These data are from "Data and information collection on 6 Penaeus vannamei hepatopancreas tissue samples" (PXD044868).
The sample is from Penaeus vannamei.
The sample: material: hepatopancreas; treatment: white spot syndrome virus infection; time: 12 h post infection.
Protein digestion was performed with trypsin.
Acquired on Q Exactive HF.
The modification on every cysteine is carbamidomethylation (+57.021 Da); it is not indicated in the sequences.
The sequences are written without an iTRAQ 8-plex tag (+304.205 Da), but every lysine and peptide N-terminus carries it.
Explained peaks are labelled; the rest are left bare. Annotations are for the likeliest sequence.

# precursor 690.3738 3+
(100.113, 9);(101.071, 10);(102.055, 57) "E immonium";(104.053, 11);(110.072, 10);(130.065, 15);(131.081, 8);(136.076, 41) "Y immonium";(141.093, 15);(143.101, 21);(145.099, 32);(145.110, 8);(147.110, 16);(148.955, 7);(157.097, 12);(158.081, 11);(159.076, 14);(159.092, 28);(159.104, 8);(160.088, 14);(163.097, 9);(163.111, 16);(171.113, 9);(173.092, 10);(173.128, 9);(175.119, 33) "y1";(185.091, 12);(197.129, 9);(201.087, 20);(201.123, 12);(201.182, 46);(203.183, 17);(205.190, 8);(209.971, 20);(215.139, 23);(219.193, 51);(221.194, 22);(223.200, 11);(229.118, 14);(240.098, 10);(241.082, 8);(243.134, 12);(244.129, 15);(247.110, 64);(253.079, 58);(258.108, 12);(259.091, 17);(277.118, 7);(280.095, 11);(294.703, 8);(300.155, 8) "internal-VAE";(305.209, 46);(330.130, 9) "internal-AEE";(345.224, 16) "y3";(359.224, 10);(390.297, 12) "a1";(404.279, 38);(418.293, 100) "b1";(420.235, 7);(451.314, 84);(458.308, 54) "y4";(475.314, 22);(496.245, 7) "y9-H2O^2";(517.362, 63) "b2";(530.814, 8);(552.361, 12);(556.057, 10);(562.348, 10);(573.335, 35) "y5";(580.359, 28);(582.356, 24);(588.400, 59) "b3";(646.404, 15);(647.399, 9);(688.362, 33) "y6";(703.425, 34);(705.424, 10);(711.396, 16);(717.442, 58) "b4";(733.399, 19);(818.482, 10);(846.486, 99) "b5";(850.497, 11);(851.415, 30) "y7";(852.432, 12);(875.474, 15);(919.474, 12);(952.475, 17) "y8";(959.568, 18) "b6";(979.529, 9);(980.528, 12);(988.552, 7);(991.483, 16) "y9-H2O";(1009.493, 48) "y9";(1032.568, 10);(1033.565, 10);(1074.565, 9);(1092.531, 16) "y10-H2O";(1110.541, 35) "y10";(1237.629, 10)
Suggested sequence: IVAEELTGTYDDLGLR (99%)
Monoisotopic mass: 2068.0995 Da | Matched intensity: 40% | Precursor neutral mass: 2068.100 Da | Order taken from the database: G14-L15